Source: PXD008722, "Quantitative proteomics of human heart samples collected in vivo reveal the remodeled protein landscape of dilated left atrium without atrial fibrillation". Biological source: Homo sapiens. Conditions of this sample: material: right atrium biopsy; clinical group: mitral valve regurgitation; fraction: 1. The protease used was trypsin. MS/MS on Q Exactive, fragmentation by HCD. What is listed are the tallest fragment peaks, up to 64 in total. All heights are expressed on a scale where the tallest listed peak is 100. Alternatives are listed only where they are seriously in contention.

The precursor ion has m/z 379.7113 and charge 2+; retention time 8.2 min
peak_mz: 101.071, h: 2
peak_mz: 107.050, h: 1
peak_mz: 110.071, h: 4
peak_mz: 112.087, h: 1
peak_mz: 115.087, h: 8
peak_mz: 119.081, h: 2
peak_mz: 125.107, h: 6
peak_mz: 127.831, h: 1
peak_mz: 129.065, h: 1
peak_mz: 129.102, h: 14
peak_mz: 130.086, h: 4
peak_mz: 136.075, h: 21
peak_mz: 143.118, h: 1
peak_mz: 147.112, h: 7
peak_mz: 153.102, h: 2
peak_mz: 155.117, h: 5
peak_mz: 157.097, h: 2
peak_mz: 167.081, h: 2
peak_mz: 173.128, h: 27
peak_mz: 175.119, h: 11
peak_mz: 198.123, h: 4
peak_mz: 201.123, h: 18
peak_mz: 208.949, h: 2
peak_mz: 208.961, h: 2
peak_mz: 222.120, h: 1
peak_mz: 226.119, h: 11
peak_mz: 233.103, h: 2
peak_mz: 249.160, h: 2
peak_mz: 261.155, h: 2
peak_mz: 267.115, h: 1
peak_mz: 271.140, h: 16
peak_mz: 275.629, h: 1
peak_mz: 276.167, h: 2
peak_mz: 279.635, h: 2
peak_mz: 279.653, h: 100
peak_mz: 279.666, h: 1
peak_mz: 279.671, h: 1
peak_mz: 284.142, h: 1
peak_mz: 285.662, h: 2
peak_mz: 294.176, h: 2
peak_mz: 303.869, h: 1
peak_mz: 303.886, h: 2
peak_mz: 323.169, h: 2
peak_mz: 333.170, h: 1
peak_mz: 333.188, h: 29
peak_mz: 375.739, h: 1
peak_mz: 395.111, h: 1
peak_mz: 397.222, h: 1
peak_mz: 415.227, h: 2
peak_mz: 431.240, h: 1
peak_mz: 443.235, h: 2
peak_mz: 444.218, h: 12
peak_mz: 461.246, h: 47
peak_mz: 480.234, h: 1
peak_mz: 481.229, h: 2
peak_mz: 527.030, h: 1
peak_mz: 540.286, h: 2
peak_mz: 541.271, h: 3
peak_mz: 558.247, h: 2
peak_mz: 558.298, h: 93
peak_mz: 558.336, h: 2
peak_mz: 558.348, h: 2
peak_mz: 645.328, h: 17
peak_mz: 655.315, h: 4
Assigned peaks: 175.119 y1 +R | 276.167 y2 +T | 333.188 y3 +G | 461.246 y4 +Q | 558.298 y5 +P | 279.653 y5^2 | 645.328 y6 +S | 323.169 y6^2 | 201.123 b2 +LS | 443.235 y4-18 | 444.218 y4-17 | 222.120 y4-18^2 | 540.286 y5-18 | 541.271 y5-17 | 271.140 y5-17^2 | 173.128 a2 | 198.123 int PQ-28 | 226.119 int PQ | 101.071 Q immonium | 112.087 R-17 immonium
Shortlist:
1. LSPQGTR	very strong
Molecular formula: C31H55N11O11
Theoretical neutral mass: 757.4083 Da
Precursor error: -0.3 ppm
Backbone bonds with an ion: 6 of 6
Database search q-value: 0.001
Protein match: Latent-transforming growth factor beta-binding protein 4 (LTBP4, Q8N2S1)
Protein positions: 578-584
Organism: Homo sapiens
Observed mass: 757.408 Da